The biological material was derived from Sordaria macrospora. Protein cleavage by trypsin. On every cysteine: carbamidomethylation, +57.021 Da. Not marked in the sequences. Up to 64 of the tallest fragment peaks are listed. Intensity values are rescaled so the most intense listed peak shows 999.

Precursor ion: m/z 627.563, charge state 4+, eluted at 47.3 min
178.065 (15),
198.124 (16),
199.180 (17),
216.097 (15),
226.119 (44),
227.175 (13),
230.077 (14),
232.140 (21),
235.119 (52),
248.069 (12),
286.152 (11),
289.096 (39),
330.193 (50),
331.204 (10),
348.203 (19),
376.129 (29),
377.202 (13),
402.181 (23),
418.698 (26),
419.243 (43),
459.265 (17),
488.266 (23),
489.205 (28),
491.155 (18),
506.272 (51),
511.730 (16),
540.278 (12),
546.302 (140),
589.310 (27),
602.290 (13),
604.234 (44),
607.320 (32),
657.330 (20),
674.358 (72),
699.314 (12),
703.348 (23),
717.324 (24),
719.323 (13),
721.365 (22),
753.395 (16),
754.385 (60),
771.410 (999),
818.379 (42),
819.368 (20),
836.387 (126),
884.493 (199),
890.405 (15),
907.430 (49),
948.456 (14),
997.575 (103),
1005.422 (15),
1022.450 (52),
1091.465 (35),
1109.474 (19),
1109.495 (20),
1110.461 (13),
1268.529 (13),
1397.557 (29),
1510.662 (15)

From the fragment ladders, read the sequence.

The precursor ion at m/z 627.563 carries charge 4+, so its neutral mass is 2506.223 Da.

y series from the C-terminal end, starting value H2O + H+ (19.018):
y2 232.140: +213.122 = a gap consistent with G + R, or N + V
y3 331.204: +99.064 = V
y4 459.265: +128.061 = Q
y5 546.302: +87.037 = S
y6 674.358: +128.056 = Q
y7 771.410: +97.052 = P
y8 884.493: +113.083 = L/I
y9 997.575: +113.082 = L/I
Subtract the last y ion from the whole peptide (MH+): 1509.66 = an open gap

From the N-terminus, the b series, with one proton (1.007) as its origin:
b2 235.119: +234.112 = a gap consistent with A + Y, or F + S, or H + P
b3 348.203: +113.084 = L/I
b4 419.243: +71.040 = A
b5 506.272: +87.029 = S
b6 607.320: +101.048 = T
b7 721.365: +114.045 = N
b8 836.387: +115.022 = D
b9 907.430: +71.043 = A
b10 1022.450: +115.020 = D
b11 1109.495: +87.045 = S
b 1510.662: +401.167 = an open gap

From these steps alone: (234.112 Da)LASTNDADS(401.167 Da)LLPQSQV(213.122 Da). Any L could be I.

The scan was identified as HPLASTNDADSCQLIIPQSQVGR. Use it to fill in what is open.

The gap of 234.112 is HP, calculated 234.112.
The gap of 401.167 is C[+57.0215]QL, calculated 401.173.
The gap of 213.122 is GR, calculated 213.123.
Peptide mass: 2506.223 Da (calculated).

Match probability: 99%
Fragment assignments:
mz,ion
198.124,int PQ-CO
199.180,int LI-CO
216.097,int TN
226.119,int PQ
227.175,int LI
230.077,int ND
232.140,y2
235.119,b2
248.069,int SC
289.096,int CQ
330.193,b3-H2O
331.204,y3
348.203,b3
376.129,int SCQ
377.202,y7-H2O++
402.181,int CQL
418.698,b8++
419.243,b4
459.265,y4
488.266,b5-H2O
491.155,int DSCQ
506.272,b5
511.730,b10++
540.278,int PQSQV
546.302,y5
589.310,b6-H2O
607.320,b6
657.330,y6-NH3
674.358,y6
703.348,b7-H2O
721.365,b7
753.395,y7-H2O
754.385,y7-NH3
771.410,y7
818.379,b8-H2O
819.368,b8-NH3
836.387,b8
884.493,y8
890.405,b9-NH3
907.430,b9
997.575,y9
1005.422,b10-NH3
1022.450,b10
1091.465,b11-H2O
1109.495,b11
1397.557,b13
1510.662,b14